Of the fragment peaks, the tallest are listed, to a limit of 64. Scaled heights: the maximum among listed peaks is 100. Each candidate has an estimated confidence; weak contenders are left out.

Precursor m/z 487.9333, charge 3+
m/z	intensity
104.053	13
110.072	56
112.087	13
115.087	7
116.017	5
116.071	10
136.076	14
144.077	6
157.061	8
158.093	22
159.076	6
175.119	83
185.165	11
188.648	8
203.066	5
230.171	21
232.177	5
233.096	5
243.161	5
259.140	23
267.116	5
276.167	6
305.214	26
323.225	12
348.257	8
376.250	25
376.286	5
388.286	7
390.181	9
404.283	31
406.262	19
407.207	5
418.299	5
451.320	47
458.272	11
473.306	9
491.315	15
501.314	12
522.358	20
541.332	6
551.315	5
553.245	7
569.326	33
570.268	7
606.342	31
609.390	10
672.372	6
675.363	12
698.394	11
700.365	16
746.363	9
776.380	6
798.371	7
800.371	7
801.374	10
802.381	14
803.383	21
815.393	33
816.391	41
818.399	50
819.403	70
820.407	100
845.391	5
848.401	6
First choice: (+304.21)-VSDC(+57.02)SSAK(+304.21) - 0.98
Molecular formula: C48[13C]14H106N12[15N]4O21S; Intensity explained: 17%; Source protein: Peptidyl-prolyl cis-trans isomerase Pin1 (PIN1, Q9SL42); Location: 66-73
Fragment ions:
104.053	13	?
110.072	56	?
112.087	13	?
115.087	7	?
116.017	5	?
116.071	10	?
136.076	14	?
144.077	6	?
157.061	8	?
158.093	22	?
159.076	6	?
175.119	83	?
185.165	11	?
188.648	8	?
203.066	5	?
230.171	21	?
232.177	5	?
233.096	5	?
243.161	5	?
259.140	23	?
267.116	5	?
276.167	6	?
305.214	26	cleaved tag
323.225	12	?
348.257	8	?
376.250	25	?
376.286	5	a1
388.286	7	?
390.181	9	?
404.283	31	b1
406.262	19	?
407.207	5	?
418.299	5	?
451.320	47	y1
458.272	11	?
473.306	9	b2-18
491.315	15	b2
501.314	12	?
522.358	20	y2
541.332	6	?
551.315	5	?
553.245	7	?
569.326	33	?
570.268	7	?
606.342	31	b3
609.390	10	y3
672.372	6	?
675.363	12	?
698.394	11	?
700.365	16	?
746.363	9	?
776.380	6	?
798.371	7	?
800.371	7	?
801.374	10	?
802.381	14	?
803.383	21	?
815.393	33	?
816.391	41	?
818.399	50	?
819.403	70	?
820.407	100	?
845.391	5	?
848.401	6	?

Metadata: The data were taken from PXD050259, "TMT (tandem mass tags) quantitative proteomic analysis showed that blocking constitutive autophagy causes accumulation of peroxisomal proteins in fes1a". The material is from Arabidopsis thaliana. Sample conditions: material: seedlings; medium: MS solid medium. Enzyme used for proteolysis: trypsin. These are HCD spectra acquired on Q Exactive HF.